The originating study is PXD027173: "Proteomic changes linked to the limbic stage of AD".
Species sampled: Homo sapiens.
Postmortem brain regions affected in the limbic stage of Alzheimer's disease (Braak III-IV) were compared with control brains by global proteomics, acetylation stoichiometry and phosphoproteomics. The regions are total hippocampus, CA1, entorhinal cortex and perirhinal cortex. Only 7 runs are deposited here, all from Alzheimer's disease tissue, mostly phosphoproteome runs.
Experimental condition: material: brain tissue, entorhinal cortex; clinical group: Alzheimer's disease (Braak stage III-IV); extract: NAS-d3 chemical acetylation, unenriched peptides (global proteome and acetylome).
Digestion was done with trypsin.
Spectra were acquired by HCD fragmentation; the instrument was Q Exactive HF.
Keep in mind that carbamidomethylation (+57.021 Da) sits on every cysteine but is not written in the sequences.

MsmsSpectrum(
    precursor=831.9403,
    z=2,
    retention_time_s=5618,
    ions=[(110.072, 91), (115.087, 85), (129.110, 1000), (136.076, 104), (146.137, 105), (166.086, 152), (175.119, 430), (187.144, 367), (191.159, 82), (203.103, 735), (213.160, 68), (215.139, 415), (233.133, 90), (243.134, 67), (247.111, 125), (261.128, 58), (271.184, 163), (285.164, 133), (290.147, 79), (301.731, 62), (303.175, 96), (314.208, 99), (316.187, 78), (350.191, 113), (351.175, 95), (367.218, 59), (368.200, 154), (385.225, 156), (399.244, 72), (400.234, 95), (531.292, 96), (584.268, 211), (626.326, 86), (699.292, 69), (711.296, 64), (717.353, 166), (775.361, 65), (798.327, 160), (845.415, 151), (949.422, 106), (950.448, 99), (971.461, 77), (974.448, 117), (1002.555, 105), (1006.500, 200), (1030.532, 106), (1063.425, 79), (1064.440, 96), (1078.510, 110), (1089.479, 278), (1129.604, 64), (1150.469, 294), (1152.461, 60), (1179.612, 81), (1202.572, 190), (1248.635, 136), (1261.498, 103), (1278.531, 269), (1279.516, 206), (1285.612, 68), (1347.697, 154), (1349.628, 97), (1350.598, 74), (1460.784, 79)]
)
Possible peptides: {"LVTPHGESEQIGVIPS": "85%", "other": "15%"}
Modifications: none
Molecular formula: C73H119N19O25
Theoretical neutral mass: 1661.8625 Da
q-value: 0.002
Species: Homo sapiens
Stretches of unproven order: L1-V2, P4-E9, I11-G12, P15-S16
Matched peaks: 203.103 y(2), 717.353 y(14)-NH3^2, 1347.697 b(13), 1248.635 b(12), 1078.510 b(10), 314.208 b(3), 950.448 b(9), 110.072 imm H, 1460.784 b(14), 316.187 y(3), 213.160 b(2)